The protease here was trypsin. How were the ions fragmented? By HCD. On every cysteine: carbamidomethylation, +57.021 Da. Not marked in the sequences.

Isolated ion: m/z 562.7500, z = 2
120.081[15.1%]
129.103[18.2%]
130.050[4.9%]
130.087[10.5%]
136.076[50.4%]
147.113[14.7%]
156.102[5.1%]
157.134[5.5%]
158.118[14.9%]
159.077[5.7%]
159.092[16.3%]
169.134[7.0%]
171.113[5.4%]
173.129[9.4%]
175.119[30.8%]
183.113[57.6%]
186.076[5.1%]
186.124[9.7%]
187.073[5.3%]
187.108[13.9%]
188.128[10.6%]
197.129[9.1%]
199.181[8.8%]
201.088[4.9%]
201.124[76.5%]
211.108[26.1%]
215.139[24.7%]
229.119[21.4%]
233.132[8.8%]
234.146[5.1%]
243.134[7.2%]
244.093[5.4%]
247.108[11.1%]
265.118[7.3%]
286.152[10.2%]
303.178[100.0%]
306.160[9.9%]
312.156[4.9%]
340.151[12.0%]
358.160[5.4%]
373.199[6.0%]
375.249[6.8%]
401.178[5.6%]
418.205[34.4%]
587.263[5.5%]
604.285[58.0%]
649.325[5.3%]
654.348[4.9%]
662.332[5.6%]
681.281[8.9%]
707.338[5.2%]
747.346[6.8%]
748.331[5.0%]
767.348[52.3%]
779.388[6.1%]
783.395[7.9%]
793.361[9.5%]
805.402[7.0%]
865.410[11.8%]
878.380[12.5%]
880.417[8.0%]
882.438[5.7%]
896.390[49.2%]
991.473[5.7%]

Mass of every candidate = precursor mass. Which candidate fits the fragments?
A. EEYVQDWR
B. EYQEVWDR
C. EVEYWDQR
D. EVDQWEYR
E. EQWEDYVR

The answer is C, EVEYWDQR.

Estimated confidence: high
Annotated peaks: {"Imm-Y": 136.076, "Imm-W": 159.092, "y(1)": 175.119, "a(2)": 201.124, "b(2)-H2O": 211.108, "b(2)": 229.119, "int(DQ)": 244.093, "y(2)-NH3": 286.152, "y(2)": 303.178, "b(3)-H2O": 340.151, "b(3)": 358.160, "y(3)-NH3": 401.178, "y(3)": 418.205, "y(4)-NH3": 587.263, "y(4)": 604.285, "y(5)": 767.348, "y(6)-H2O": 878.380, "y(6)": 896.390}